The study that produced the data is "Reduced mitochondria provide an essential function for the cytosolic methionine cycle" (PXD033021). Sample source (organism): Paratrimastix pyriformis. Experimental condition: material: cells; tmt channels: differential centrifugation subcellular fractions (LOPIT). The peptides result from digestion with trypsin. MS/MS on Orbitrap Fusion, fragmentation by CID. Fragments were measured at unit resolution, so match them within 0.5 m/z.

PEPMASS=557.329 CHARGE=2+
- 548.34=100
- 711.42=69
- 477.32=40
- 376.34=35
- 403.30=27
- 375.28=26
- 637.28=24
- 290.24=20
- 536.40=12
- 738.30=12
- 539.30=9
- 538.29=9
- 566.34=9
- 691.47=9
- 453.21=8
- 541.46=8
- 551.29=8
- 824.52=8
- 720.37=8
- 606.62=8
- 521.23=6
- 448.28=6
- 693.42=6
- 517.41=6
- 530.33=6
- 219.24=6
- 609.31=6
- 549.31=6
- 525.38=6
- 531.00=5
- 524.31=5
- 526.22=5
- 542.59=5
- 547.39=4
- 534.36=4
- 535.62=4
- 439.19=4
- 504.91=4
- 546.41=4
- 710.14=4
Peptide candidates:
* FAAIYATK(+229.16) 99%
Molecular formula: C51[13C]4H85N10[15N]O13
Calculated monoisotopic mass: 1112.6433 Da
Bonds covered: 6 of 7
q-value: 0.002
Observed mass: 1112.643 Da
Interpreted peaks:
* 711.42 = y4
* 477.32 = y2
* 376.34 = y1
* 403.30 = b4
* 375.28 = a4
* 637.28 = b6
* 290.24 = b3
* 738.30 = b7
* 538.29 = a5
* 566.34 = b5
* 824.52 = y5
* 720.37 = b7-H2O
* 448.28 = y6^2
* 693.42 = y4-H2O
* 530.33 = y3-H2O
* 219.24 = b2
* 609.31 = a6